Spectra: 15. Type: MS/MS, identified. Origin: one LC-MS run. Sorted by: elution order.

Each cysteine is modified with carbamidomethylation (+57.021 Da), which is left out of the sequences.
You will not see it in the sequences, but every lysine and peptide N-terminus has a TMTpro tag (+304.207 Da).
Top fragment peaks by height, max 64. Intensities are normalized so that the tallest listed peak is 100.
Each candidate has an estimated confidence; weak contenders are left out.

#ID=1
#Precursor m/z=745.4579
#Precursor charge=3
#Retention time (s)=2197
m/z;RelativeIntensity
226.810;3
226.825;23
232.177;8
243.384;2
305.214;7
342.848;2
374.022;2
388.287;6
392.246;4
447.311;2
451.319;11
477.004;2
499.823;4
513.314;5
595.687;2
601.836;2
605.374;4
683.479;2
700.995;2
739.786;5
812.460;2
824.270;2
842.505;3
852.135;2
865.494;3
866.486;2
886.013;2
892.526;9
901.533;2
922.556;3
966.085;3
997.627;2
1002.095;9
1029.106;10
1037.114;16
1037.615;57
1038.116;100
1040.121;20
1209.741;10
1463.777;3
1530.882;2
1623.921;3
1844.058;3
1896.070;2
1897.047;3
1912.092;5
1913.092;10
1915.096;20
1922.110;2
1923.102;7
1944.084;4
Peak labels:
| m/z | ion |
|---|---|
| 451.32 | y1 |
| 499.82 | y3++ |
| 1209.74 | y5 |
| 605.37 | y5++ |
| 392.25 | b1 |
| 513.31 | b5++ |
| 892.53 | b9++ |
| 739.79 | precursor-NH3+++ |
| 305.21 | whole tag |
Call: SGSGKPNKDK - strong, 90%
Error: -0.8 ppm

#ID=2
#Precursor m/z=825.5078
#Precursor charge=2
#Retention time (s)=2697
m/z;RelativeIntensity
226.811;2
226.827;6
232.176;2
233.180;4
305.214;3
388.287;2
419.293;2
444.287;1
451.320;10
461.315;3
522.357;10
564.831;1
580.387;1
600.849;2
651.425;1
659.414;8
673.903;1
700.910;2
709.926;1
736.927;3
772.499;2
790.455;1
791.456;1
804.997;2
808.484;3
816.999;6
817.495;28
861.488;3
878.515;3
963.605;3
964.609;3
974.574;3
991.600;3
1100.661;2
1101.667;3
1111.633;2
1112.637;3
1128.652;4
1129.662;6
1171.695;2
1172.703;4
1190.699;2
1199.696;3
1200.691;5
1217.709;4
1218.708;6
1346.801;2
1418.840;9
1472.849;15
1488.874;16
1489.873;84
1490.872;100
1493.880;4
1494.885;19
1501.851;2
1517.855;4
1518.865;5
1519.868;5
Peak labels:
| m/z | ion |
|---|---|
| 451.32 | y1 |
| 522.36 | y2 |
| 659.41 | y3 |
| 772.50 | y4 |
| 461.32 | b1 |
| 878.52 | b5 |
| 991.60 | b6 |
| 1128.65 | b7 |
| 564.83 | b7++ |
| 1199.70 | b8 |
| 790.46 | b4-NH3 |
| 861.49 | b5-NH3 |
| 974.57 | b6-NH3 |
| 1111.63 | b7-NH3 |
| 580.39 | a2 |
| 651.43 | a3 |
| 963.61 | a6 |
| 1100.66 | a7 |
| 1171.70 | a8 |
| 817.00 | precursor-NH3++ |
| 305.21 | whole tag |
| 964.61 | a6 iso1 |
| 1101.67 | a7 iso1 |
| 1112.64 | b7-NH3 iso1 |
| 1129.66 | b7 iso1 |
Call: RFAQAIHAK - strong, 90%
Error: -0.7 ppm

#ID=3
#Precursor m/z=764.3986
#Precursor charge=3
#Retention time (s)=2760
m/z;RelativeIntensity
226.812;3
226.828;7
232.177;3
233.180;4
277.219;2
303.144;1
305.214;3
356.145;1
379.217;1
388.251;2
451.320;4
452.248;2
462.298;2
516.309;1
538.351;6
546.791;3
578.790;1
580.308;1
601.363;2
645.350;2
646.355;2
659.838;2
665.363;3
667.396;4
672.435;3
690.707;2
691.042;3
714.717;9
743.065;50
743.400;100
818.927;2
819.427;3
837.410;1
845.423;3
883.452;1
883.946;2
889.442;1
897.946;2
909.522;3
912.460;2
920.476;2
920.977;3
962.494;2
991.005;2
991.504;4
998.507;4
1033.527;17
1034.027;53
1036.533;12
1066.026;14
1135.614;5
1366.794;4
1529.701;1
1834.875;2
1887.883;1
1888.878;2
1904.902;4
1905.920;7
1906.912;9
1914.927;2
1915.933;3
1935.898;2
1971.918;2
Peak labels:
| m/z | ion |
|---|---|
| 451.32 | y1 |
| 538.35 | y2 |
| 667.40 | y3 |
| 909.52 | y5 |
| 1135.61 | y7 |
| 646.36 | y8++ |
| 920.48 | y12++ |
| 452.25 | b1 |
| 580.31 | b2 |
| 837.41 | b4 |
| 578.79 | b6++ |
| 516.31 | b2-CH4SO |
| 645.35 | b3-CH4SO |
| 743.07 | precursor-CH4SO+++ |
| 305.21 | whole tag |
| 743.40 | precursor-CH4SO+++ iso1 |
| 920.98 | y12++ iso1 |
Call: M(ox)QEQYRPEEIESK - strong, 90%
Error: -0.9 ppm

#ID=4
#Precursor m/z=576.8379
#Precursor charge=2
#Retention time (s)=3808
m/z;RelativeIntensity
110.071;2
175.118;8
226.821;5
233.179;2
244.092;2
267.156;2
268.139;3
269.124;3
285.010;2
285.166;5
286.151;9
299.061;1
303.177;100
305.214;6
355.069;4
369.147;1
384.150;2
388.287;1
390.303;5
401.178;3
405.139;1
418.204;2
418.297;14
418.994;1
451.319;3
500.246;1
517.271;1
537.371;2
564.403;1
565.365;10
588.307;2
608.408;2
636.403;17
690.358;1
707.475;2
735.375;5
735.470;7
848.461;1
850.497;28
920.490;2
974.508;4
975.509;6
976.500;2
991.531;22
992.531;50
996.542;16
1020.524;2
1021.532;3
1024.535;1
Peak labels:
| m/z | ion |
|---|---|
| 175.12 | y1 |
| 303.18 | y2 |
| 418.20 | y3 |
| 517.27 | y4 |
| 588.31 | y5 |
| 735.38 | y6 |
| 418.30 | b1 |
| 565.37 | b2 |
| 636.40 | b3 |
| 735.47 | b4 |
| 850.50 | b5 |
| 285.17 | y2-H2O |
| 286.15 | y2-NH3 |
| 401.18 | y3-NH3 |
| 500.25 | y4-NH3 |
| 390.30 | a1 |
| 537.37 | a2 |
| 608.41 | a3 |
| 707.48 | a4 |
| 244.09 | internal DQ |
| 305.21 | whole tag |
Call: LFAVDQR - very strong, 99%
Error: -1.0 ppm

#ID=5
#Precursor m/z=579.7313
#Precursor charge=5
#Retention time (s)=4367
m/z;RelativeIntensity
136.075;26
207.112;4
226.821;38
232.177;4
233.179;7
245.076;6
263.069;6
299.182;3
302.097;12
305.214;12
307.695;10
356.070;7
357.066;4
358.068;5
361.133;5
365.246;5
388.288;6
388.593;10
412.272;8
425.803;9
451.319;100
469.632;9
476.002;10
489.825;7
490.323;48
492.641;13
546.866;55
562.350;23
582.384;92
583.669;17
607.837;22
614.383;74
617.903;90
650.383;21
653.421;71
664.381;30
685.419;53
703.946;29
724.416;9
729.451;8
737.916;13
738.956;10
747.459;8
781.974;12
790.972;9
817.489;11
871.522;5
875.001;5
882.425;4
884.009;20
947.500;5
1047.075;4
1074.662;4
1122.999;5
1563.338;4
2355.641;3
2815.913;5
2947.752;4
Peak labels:
| m/z | ion |
|---|---|
| 451.32 | y1 |
| 614.38 | y2 |
| 307.70 | y2++ |
| 685.42 | y3 |
| 871.52 | y5 |
| 425.80 | b2++ |
| 490.32 | b3++ |
| 546.87 | b4++ |
| 582.38 | b5++ |
| 617.90 | b6++ |
| 653.42 | b7++ |
| 703.95 | b8++ |
| 747.46 | b9++ |
| 790.97 | b10++ |
| 884.01 | b12++ |
| 299.18 | y2-NH3++ |
| 781.97 | b10-H2O++ |
| 817.49 | b11-H2O++ |
| 875.00 | b12-H2O++ |
| 1047.08 | b16-H2O++ |
| 724.42 | precursor++++ |
| 245.08 | internal DE |
| 302.10 | internal DEG |
| 361.13 | internal SSAD |
| 562.35 | internal KE |
| 136.08 | imm(Y) |
| 305.21 | whole tag |
Call: LKELAAATSSADEGASVAYK - very strong, 99%
Error: -0.6 ppm

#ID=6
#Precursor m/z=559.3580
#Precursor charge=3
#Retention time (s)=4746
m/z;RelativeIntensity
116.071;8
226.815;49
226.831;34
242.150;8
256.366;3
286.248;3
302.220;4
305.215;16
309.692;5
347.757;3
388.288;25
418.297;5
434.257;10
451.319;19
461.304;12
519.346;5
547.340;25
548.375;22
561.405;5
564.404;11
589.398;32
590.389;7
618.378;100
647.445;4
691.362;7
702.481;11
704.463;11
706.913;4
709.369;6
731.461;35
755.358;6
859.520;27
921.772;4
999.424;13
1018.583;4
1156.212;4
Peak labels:
| m/z | ion |
|---|---|
| 116.07 | y1 |
| 548.38 | y2 |
| 647.45 | y3 |
| 704.46 | y4 |
| 434.26 | b1 |
| 547.34 | b2 |
| 618.38 | b3 |
| 731.46 | b4 |
| 859.52 | b5 |
| 519.35 | a2 |
| 242.15 | internal LQ |
| 589.40 | internal GVK |
| 702.48 | internal IGVK |
| 305.22 | whole tag |
Call: ELALQIGVKP - very strong, 99%
Error: -0.5 ppm

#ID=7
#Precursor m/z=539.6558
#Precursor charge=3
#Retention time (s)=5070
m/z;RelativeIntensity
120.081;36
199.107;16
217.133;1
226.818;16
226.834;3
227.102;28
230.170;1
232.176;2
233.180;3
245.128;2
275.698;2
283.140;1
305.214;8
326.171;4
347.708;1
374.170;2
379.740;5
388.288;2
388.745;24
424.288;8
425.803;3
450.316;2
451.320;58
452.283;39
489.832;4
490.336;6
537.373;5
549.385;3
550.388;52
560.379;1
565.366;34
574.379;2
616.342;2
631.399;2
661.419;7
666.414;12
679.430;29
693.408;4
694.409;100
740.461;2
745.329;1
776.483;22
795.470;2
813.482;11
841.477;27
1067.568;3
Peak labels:
| m/z | ion |
|---|---|
| 451.32 | y1 |
| 550.39 | y2 |
| 275.70 | y2++ |
| 679.43 | y3 |
| 776.48 | y4 |
| 388.75 | y4++ |
| 452.28 | b1 |
| 565.37 | b2 |
| 694.41 | b3 |
| 841.48 | b4 |
| 1067.57 | b6 |
| 661.42 | y3-H2O |
| 379.74 | y4-H2O++ |
| 424.29 | a1 |
| 537.37 | a2 |
| 666.41 | a3 |
| 813.48 | a4 |
| 199.11 | internal PE-CO |
| 217.13 | internal FP-CO |
| 227.10 | internal PE |
| 245.13 | internal FP |
| 326.17 | internal PEV |
| 374.17 | internal EFP |
| 120.08 | imm(F) |
| 305.21 | whole tag |
Call: FIEFPEVK - very strong, 99%
Error: -0.9 ppm

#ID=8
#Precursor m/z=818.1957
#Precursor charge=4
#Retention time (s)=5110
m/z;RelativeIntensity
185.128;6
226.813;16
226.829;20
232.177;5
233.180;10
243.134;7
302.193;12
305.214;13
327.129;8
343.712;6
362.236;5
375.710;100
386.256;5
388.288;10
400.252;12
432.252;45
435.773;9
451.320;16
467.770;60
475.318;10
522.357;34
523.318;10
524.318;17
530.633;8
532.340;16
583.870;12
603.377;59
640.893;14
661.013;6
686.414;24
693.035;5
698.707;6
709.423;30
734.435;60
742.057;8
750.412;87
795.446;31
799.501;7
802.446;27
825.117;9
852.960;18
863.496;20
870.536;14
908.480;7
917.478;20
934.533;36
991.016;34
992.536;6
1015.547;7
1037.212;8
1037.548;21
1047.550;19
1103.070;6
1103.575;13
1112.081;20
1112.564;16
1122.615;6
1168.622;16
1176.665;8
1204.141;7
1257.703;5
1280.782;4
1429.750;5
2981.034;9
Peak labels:
| m/z | ion |
|---|---|
| 451.32 | y1 |
| 522.36 | y2 |
| 734.44 | y4 |
| 583.87 | y5++ |
| 1280.78 | y6 |
| 640.89 | y6++ |
| 709.42 | y7++ |
| 795.45 | y9++ |
| 530.63 | y9+++ |
| 852.96 | y10++ |
| 917.48 | y11++ |
| 991.02 | y12++ |
| 661.01 | y12+++ |
| 1047.55 | y13++ |
| 698.71 | y13+++ |
| 1112.08 | y14++ |
| 1168.62 | y15++ |
| 1204.14 | y16++ |
| 362.24 | b1 |
| 475.32 | b2 |
| 532.34 | b3 |
| 603.38 | b4 |
| 750.41 | b5 |
| 863.50 | b6 |
| 934.53 | b7 |
| 1176.67 | b9 |
| 908.48 | y11-H2O++ |
| 1103.07 | y14-H2O++ |
| 1103.58 | y14-NH3++ |
| 686.41 | b5-CH4SO |
| 799.50 | b6-CH4SO |
| 870.54 | b7-CH4SO |
| 185.13 | internal IA |
| 243.13 | internal IE |
| 305.21 | whole tag |
Call: GLGAM(ox)IAIELFEDGDHNKPDAK - very strong, 99%
Error: -1.4 ppm

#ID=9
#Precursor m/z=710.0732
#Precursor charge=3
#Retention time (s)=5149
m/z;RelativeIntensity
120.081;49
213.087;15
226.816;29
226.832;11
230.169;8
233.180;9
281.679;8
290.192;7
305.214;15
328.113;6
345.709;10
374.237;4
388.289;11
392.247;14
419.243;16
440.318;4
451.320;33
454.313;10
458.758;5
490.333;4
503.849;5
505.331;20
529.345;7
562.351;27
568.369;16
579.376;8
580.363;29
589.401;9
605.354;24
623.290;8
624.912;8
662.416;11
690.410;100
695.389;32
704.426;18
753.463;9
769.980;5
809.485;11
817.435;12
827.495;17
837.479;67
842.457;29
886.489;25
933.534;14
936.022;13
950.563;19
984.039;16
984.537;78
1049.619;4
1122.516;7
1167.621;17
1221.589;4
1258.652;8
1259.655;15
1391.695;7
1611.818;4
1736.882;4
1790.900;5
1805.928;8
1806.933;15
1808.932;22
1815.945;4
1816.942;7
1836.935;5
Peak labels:
| m/z | ion |
|---|---|
| 623.29 | y4 |
| 1122.52 | y8 |
| 1221.59 | y9 |
| 1391.70 | y11 |
| 454.31 | b3++ |
| 503.85 | b4++ |
| 568.37 | b5++ |
| 624.91 | b6++ |
| 753.46 | b8++ |
| 120.08 | imm(F) |
| 305.21 | whole tag |
Call: KGLVELQEWFDR - strong, 90%
Error: +0.2 ppm

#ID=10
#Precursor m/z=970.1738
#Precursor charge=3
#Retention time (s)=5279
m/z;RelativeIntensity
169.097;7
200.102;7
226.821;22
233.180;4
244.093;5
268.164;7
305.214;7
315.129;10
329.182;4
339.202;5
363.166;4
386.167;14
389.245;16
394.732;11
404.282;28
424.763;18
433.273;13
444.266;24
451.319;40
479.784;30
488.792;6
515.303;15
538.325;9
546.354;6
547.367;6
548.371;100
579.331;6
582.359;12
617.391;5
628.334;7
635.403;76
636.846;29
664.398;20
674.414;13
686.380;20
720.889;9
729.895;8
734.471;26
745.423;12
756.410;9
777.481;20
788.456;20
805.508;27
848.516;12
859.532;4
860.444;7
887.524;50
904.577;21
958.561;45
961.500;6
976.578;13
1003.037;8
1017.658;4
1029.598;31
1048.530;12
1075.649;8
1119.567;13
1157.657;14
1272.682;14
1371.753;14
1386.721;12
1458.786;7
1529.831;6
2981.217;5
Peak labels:
| m/z | ion |
|---|---|
| 451.32 | y1 |
| 582.36 | y2 |
| 745.42 | y3 |
| 860.44 | y4 |
| 961.50 | y5 |
| 1048.53 | y6 |
| 1119.57 | y7 |
| 1386.72 | y10 |
| 404.28 | b1 |
| 664.40 | b3 |
| 777.48 | b4 |
| 848.52 | b5 |
| 976.58 | b6 |
| 1075.65 | b7 |
| 958.56 | b6-H2O |
| 268.16 | internal PAV |
| 329.18 | internal AVAS |
| 339.20 | internal APAV |
| 305.21 | whole tag |
Call: VPYIAQVM(ox)NDAPAVASTDYMK - very strong, 99%
Error: -0.4 ppm
Probable second peptide in the scan: QLQNVAAQDVSAFSQIVAVSPK (3+, m/z 970.22): b2 546.35, y2 548.37, y3 635.40, b3 674.41, y4 734.47, b4 788.46, y5 805.51, b5 887.52, y6 904.58, y7 1017.66, b7 1029.60, b8 1157.66, b9 1272.68, b10 1371.75, b11 1458.79, b12 1529.83

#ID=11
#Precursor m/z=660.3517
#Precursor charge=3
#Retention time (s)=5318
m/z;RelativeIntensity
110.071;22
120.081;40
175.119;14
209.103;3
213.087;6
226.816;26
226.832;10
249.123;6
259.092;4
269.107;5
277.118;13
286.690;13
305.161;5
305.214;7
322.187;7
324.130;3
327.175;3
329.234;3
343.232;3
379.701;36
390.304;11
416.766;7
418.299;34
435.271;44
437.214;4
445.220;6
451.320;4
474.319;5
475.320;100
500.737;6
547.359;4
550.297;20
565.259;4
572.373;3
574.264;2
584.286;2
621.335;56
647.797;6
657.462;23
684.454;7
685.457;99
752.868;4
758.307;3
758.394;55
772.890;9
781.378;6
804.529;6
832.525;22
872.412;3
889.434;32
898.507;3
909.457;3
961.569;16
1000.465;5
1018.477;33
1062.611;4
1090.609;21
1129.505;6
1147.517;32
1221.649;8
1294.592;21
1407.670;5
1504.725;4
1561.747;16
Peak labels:
| m/z | ion |
|---|---|
| 175.12 | y1 |
| 322.19 | y2 |
| 435.27 | y3 |
| 550.30 | y4 |
| 621.34 | y5 |
| 758.39 | y6 |
| 379.70 | y6++ |
| 889.43 | y7 |
| 445.22 | y7++ |
| 1018.48 | y8 |
| 1147.52 | y9 |
| 574.26 | y9++ |
| 1294.59 | y10 |
| 647.80 | y10++ |
| 1407.67 | y11 |
| 1504.73 | y12 |
| 752.87 | y12++ |
| 1561.75 | y13 |
| 781.38 | y13++ |
| 418.30 | b1 |
| 475.32 | b2 |
| 572.37 | b3 |
| 685.46 | b4 |
| 832.53 | b5 |
| 961.57 | b6 |
| 1090.61 | b7 |
| 1221.65 | b8 |
| 772.89 | b11++ |
| 305.16 | y2-NH3 |
| 872.41 | y7-NH3 |
| 1000.47 | y8-H2O |
| 500.74 | y8-H2O++ |
| 1129.51 | y9-H2O |
| 565.26 | y9-H2O++ |
| 390.30 | a1 |
| 657.46 | a4 |
| 804.53 | a5 |
| 1062.61 | a7 |
| 209.10 | internal HA |
| 249.12 | internal FE-CO |
| 259.09 | internal EE |
| 269.11 | internal MH |
| 277.12 | internal FE |
| 324.13 | internal HAD |
| 437.21 | internal HADL |
| 110.07 | imm(H) |
| 120.08 | imm(F) |
| 305.21 | whole tag |
Call: IGPLFEEMHADLFR - very strong, 99%
Error: +1.3 ppm

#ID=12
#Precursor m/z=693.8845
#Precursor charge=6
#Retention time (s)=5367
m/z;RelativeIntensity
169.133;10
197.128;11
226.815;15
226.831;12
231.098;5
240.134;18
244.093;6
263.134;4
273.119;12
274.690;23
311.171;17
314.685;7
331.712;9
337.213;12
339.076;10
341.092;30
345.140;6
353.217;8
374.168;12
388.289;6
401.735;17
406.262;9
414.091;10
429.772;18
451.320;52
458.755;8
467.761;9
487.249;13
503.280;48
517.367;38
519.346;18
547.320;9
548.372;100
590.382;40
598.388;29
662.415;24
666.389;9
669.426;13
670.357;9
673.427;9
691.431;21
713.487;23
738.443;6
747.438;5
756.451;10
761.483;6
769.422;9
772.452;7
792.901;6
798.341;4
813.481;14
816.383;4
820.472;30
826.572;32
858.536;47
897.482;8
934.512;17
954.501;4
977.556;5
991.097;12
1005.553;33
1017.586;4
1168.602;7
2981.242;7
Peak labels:
| m/z | ion |
|---|---|
| 451.32 | y1 |
| 548.37 | y2 |
| 274.69 | y2++ |
| 662.42 | y3 |
| 331.71 | y3++ |
| 761.48 | y4 |
| 858.54 | y5 |
| 429.77 | y5++ |
| 406.26 | b1 |
| 519.35 | b2 |
| 590.38 | b3 |
| 691.43 | b4 |
| 820.47 | b5 |
| 934.51 | b6 |
| 1005.55 | b7 |
| 977.56 | a7 |
| 169.13 | internal PV-CO |
| 197.13 | internal PV |
| 231.10 | internal TE |
| 240.13 | internal APA |
| 244.09 | internal EN |
| 273.12 | internal SGQ |
| 311.17 | internal PVN |
| 345.14 | internal TEN |
| 353.22 | internal PAAI |
| 374.17 | internal TSGQ |
Call: TIATENAPAAIGPYVQGVDLGNMIITSGQIPVNPK - strong, 90%
Error: -1.4 ppm

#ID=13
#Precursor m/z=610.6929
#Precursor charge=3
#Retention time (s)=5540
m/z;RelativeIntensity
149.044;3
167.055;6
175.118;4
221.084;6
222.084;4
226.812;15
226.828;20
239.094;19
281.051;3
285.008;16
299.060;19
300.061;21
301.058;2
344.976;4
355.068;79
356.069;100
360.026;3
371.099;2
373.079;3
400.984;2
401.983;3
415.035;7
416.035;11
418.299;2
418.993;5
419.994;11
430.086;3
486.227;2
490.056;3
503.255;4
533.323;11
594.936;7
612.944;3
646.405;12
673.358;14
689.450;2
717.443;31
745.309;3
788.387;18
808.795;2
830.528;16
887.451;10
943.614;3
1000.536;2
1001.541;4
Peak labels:
| m/z | ion |
|---|---|
| 175.12 | y1 |
| 503.26 | y4 |
| 673.36 | y6 |
| 788.39 | y7 |
| 887.45 | y8 |
| 1000.54 | y9 |
| 418.30 | b1 |
| 533.32 | b2 |
| 646.41 | b3 |
| 717.44 | b4 |
| 830.53 | b5 |
| 943.61 | b6 |
| 486.23 | y4-NH3 |
| 689.45 | a4 |
Call: LDLALLVDGLQAER - very strong, 99%
Error: -0.8 ppm

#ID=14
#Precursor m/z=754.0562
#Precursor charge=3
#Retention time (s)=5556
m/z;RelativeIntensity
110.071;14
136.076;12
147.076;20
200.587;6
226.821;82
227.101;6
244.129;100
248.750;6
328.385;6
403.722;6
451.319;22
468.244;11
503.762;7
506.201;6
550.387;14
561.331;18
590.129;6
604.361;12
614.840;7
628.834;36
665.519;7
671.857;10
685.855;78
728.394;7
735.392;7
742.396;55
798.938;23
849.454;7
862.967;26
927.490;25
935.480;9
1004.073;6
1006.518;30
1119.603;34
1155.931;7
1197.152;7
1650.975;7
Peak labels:
| m/z | ion |
|---|---|
| 147.08 | y1 |
| 244.13 | y2 |
| 604.36 | b3 |
| 935.48 | b6 |
| 1006.52 | b7 |
| 1119.60 | b8 |
| 628.83 | b9++ |
| 685.86 | b10++ |
| 742.40 | b11++ |
| 798.94 | b12++ |
| 862.97 | b13++ |
| 927.49 | b14++ |
| 227.10 | y2-NH3 |
| 110.07 | imm(H) |
| 136.08 | imm(Y) |
Call: GELMAEALHNLLQEYPQ - very strong, 99%
Error: -2.8 ppm

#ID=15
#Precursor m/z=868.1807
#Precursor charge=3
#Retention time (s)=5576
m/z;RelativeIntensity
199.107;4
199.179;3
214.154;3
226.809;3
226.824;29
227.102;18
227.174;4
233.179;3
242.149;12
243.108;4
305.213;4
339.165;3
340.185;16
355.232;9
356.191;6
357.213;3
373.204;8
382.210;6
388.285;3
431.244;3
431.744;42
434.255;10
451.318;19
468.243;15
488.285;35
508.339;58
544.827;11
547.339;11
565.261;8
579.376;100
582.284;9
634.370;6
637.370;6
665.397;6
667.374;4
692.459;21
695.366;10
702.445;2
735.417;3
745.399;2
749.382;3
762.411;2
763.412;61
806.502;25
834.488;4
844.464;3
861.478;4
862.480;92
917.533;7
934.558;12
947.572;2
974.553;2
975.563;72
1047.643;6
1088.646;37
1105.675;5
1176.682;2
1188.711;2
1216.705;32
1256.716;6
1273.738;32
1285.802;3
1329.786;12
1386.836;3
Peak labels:
| m/z | ion |
|---|---|
| 451.32 | y1 |
| 508.34 | y2 |
| 579.38 | y3 |
| 692.46 | y4 |
| 806.50 | y5 |
| 934.56 | y6 |
| 1047.64 | y7 |
| 1176.68 | y8 |
| 1273.74 | y9 |
| 637.37 | y9++ |
| 434.26 | b1 |
| 547.34 | b2 |
| 634.37 | b3 |
| 763.41 | b4 |
| 862.48 | b5 |
| 975.56 | b6 |
| 1088.65 | b7 |
| 1216.71 | b8 |
| 1329.79 | b9 |
| 917.53 | y6-NH3 |
| 1256.72 | y9-NH3 |
| 745.40 | b4-H2O |
| 844.46 | b5-H2O |
| 735.42 | a4 |
| 834.49 | a5 |
| 947.57 | a6 |
| 1188.71 | a8 |
| 199.11 | internal PE-CO |
| 199.18 | internal LL-CO |
| 214.15 | internal LQ-CO |
| 227.10 | internal PE |
| 227.17 | internal LL |
| 242.15 | internal LQ |
| 243.11 | internal QN |
| 340.19 | internal LPE |
| 355.23 | internal LLQ |
| 356.19 | internal LQN |
| 468.24 | internal QLPE |
| 582.28 | internal PELQN |
| 695.37 | internal PELQNI |
| 305.21 | whole tag |
Call: EISEVLLQLPELQNIAGK - very strong, 99%
Error: -1.4 ppm

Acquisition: Digestion was done with trypsin. Instrument = Orbitrap Fusion Lumos.